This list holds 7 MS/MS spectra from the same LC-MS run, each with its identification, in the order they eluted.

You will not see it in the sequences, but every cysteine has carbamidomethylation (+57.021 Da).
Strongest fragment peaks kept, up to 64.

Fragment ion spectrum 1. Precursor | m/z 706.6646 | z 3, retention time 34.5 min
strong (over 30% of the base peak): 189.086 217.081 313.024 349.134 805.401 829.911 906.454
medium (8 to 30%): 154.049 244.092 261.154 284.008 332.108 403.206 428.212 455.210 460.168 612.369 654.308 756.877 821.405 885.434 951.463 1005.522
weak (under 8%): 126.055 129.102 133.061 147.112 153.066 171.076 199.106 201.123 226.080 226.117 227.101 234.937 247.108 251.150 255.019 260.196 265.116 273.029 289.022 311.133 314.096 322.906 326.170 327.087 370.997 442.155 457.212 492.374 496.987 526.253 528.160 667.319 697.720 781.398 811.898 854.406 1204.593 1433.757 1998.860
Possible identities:
1) SEDQPEVEAQVTPGMMKNK (confident)
Precursor error: -2.3 ppm
Measured neutral mass: 2116.972 Da
Order not fixed by the main ion series: S1-E2, E6-Q10, P13-G14, M15-K17
Annotated peaks:
* 129.10 = y1-H2O
* 147.11 = y1
* 189.09 = a2
* 199.11 = int. TP
* 201.12 = int. VT
* 217.08 = b2
* 226.12 = int. QP
* 227.10 = int. PE
* 244.09 = int. DQ
* 261.15 = y2
* 314.10 = b3-H2O
* 326.17 = y5²⁺
* 332.11 = b3
* 403.21 = y7²⁺
* 428.21 = int. VEAQ
* 442.16 = b4-H2O
* 460.17 = b4
* 526.25 = int. PEVEA
* 654.31 = int. PEVEAQ
* 781.40 = y14²⁺
* 805.40 = y7
* 821.41 = y15-NH3²⁺
* 829.91 = y15²⁺
* 885.43 = y16-NH3²⁺
* 906.45 = y8
* 951.46 = y17²⁺
* 1005.52 = y9

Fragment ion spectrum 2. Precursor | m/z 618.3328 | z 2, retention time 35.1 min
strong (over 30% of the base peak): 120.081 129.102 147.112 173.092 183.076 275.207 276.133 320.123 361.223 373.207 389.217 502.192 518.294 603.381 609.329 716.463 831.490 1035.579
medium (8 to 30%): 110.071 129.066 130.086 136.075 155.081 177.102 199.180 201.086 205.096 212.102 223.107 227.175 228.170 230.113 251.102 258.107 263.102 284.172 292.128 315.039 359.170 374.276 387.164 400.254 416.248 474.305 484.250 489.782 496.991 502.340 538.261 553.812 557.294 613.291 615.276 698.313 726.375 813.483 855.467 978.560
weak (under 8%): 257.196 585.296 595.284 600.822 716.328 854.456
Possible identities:
1) EAGFDLTQVKK (confident)
Precursor error: -3.8 ppm
Measured neutral mass: 1234.651 Da
Order not fixed by the main ion series: T7-Q8
Annotated peaks:
* 120.08 = imm(F)
* 129.07 = int. AG
* 129.10 = y1-H2O
* 130.09 = y1-NH3
* 147.11 = y1
* 173.09 = a2
* 177.10 = int. GF-CO
* 183.08 = b2-H2O
* 201.09 = b2
* 205.10 = int. GF
* 228.17 = int. VK
* 230.11 = a3
* 257.20 = y2-H2O
* 258.11 = b3
* 263.10 = int. FD
* 275.21 = y2
* 276.13 = int. AGF
* 320.12 = int. GFD
* 374.28 = y3
* 387.16 = b4-H2O
* 416.25 = y7²⁺
* 489.78 = y8²⁺
* 502.19 = b5-H2O
* 518.29 = y9²⁺
* 553.81 = y10²⁺
* 603.38 = y5
* 609.33 = precursor-H2O²⁺
* 615.28 = b6-H2O
* 716.33 = b7-H2O
* 716.46 = y6
* 813.48 = y7-H2O
* 831.49 = y7
* 978.56 = y8
* 1035.58 = y9

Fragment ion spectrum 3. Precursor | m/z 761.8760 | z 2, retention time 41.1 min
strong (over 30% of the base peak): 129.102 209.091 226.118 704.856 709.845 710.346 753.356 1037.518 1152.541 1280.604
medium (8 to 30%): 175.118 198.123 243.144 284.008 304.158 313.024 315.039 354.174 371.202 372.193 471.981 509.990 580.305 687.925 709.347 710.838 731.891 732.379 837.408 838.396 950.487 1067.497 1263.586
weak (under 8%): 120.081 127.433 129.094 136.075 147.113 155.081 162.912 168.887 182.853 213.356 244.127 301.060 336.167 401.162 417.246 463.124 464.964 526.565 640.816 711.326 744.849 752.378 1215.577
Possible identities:
1) NKQDSLQEYLER (confident)
Precursor error: -3.2 ppm
Measured neutral mass: 1521.737 Da
Order not fixed by the main ion series: none
Annotated peaks:
* 136.08 = imm(Y)
* 175.12 = y1
* 226.12 = b2-NH3
* 243.14 = b2
* 304.16 = y2
* 354.17 = b3-NH3
* 371.20 = b3
* 417.25 = y3
* 580.31 = y4
* 704.86 = y11²⁺
* 709.35 = y5
* 753.36 = precursor-NH3²⁺
* 837.41 = y6
* 950.49 = y7
* 1037.52 = y8
* 1152.54 = y9
* 1263.59 = y10-NH3
* 1280.60 = y10

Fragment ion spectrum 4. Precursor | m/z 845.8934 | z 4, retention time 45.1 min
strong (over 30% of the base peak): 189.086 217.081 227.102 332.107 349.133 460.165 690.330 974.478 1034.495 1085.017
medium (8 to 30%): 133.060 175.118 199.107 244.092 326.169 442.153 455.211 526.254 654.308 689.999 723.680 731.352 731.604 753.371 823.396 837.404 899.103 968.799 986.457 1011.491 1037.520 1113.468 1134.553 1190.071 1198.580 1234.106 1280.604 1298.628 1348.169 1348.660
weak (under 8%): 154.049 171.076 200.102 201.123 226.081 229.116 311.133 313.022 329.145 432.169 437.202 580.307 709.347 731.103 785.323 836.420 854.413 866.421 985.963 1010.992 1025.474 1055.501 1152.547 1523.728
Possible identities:
1) SEDQPEVEAQVTPGMMKN[Deamidated]KQDSLQEYLER (probable)
Precursor error: -3.0 ppm
Measured neutral mass: 3379.544 Da
Order not fixed by the main ion series: S1-E2, P5-E6, G14-K17, N18-K19, S22-L23, Y26-E28
Annotated peaks:
* 175.12 = y1
* 189.09 = a2
* 199.11 = int. TP
* 200.10 = int. AQ
* 201.12 = int. VT
* 217.08 = b2
* 227.10 = int. PE
* 229.12 = int. EV
* 244.09 = int. DQ
* 311.13 = int. EAQ-H2O
* 326.17 = int. PEV
* 329.15 = int. EAQ
* 332.11 = b3
* 432.17 = a4
* 442.15 = b4-H2O
* 455.21 = int. PEVE
* 460.17 = b4
* 580.31 = y4
* 654.31 = int. PEVEAQ
* 690.00 = y17³⁺
* 690.33 = y17³⁺ M+1
* 709.35 = y5
* 723.68 = y18³⁺
* 753.37 = y12-H2O²⁺
* 785.32 = b7
* 837.40 = y6
* 899.10 = y23³⁺
* 974.48 = y25³⁺
* 985.96 = y16²⁺
* 986.46 = y16²⁺ M+1
* 1025.47 = y17-H2O²⁺
* 1034.50 = y17²⁺
* 1037.52 = y8
* 1055.50 = y27³⁺
* 1085.02 = y18²⁺
* 1113.47 = b10
* 1134.55 = y19²⁺
* 1152.55 = y9
* 1190.07 = y20-NH3²⁺
* 1198.58 = y20²⁺
* 1234.11 = y21²⁺
* 1280.60 = y10
* 1298.63 = y22²⁺
* 1348.17 = y23²⁺
* 1348.66 = y23²⁺ M+1
* 1523.73 = y12

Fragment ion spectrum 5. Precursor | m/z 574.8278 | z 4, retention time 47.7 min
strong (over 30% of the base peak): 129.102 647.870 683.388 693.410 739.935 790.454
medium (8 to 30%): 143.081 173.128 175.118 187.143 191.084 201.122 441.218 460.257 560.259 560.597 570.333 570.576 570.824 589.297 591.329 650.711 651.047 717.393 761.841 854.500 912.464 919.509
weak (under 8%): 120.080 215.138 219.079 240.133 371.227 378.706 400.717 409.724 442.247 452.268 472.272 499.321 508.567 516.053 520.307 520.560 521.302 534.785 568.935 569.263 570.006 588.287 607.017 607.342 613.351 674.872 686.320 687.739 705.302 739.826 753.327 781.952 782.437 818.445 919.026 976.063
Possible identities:
1) SMKLEKTLALLRPNLFHER (confident)
Precursor error: -2.8 ppm
Measured neutral mass: 2295.282 Da
Order not fixed by the main ion series: S1-M2, P13-L15, H17-E18
Annotated peaks:
* 120.08 = imm(F)
* 175.12 = y1
* 187.14 = int. TL-CO
* 191.08 = a2
* 215.14 = int. TL
* 219.08 = b2
* 371.23 = int. KLE
* 400.72 = b7-H2O²⁺
* 409.72 = b7²⁺
* 441.22 = y3
* 442.25 = b4-H2O
* 460.26 = b4
* 472.27 = int. LEKT
* 499.32 = int. KLEK
* 520.31 = y17⁴⁺
* 520.56 = y17⁴⁺ M+1
* 534.79 = y8²⁺
* 570.01 = y14³⁺
* 570.58 = precursor-NH3⁴⁺
* 570.82 = precursor-NH3⁴⁺ M+1
* 588.29 = y4
* 589.30 = b5
* 591.33 = y9²⁺
* 647.87 = y10²⁺
* 650.71 = y16³⁺
* 651.05 = y16³⁺ M+1
* 674.87 = y11-NH3²⁺
* 683.39 = y11²⁺
* 693.41 = y17³⁺
* 717.39 = b6
* 739.94 = y12²⁺
* 790.45 = y13²⁺
* 818.45 = b7
* 854.50 = y14²⁺
* 912.46 = y7
* 919.03 = y15²⁺

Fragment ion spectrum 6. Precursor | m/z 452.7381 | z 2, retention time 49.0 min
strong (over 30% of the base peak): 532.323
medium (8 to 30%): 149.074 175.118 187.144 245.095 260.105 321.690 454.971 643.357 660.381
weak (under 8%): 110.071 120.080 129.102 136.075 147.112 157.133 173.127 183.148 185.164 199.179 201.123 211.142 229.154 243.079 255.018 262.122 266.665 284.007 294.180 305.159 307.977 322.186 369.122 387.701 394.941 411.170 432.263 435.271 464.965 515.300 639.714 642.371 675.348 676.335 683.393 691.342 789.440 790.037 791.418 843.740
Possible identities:
1) [Acetyl]-AMQPLFR (confident)
Precursor error: -2.2 ppm
Measured neutral mass: 903.462 Da
Order not fixed by the main ion series: none
Annotated peaks:
* 120.08 = imm(F)
* 175.12 = y1
* 183.15 = int. PL-CO
* 211.14 = int. PL
* 245.10 = b2
* 260.11 = int. MQ
* 266.67 = y4²⁺
* 305.16 = y2-NH3
* 322.19 = y2
* 387.70 = y6-NH3²⁺
* 435.27 = y3
* 515.30 = y4-NH3
* 532.32 = y4
* 643.36 = y5-NH3
* 660.38 = y5
* 791.42 = y6

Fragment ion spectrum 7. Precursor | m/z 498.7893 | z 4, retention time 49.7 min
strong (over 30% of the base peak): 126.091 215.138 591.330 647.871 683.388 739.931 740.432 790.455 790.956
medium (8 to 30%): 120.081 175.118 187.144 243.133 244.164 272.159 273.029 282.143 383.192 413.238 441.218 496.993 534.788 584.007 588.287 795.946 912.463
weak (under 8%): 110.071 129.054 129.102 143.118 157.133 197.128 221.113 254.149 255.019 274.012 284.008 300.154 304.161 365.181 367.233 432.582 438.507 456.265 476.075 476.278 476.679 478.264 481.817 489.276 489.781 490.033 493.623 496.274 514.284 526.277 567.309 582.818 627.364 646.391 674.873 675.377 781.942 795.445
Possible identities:
1) [Acetyl]-LEKTLALLRPNLFHER (probable)
Precursor error: -1.8 ppm
Measured neutral mass: 1991.128 Da
Order not fixed by the main ion series: L1-K3, P10-N11
Annotated peaks:
* 110.07 = imm(H)
* 120.08 = imm(F)
* 175.12 = y1
* 187.14 = int. TL-CO
* 197.13 = int. TL-H2O
* 215.14 = int. TL
* 221.11 = y3²⁺
* 304.16 = y2
* 413.24 = b3
* 441.22 = y3
* 493.62 = y12³⁺
* 496.27 = b4-H2O
* 514.28 = b4
* 526.28 = y8-NH3²⁺
* 534.79 = y8²⁺
* 582.82 = y9-NH3²⁺
* 588.29 = y4
* 591.33 = y9²⁺
* 627.36 = b5
* 646.39 = b11²⁺
* 647.87 = y10²⁺
* 674.87 = y11-NH3²⁺
* 675.38 = y11-NH3²⁺ M+1
* 683.39 = y11²⁺
* 739.93 = y12²⁺
* 740.43 = y12²⁺ M+1
* 781.94 = y13-NH3²⁺
* 790.46 = y13²⁺
* 790.96 = y13²⁺ M+1
* 912.46 = y7

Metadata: Sample organism: Homo sapiens. Digestion was done with trypsin. Fragmentation used: HCD.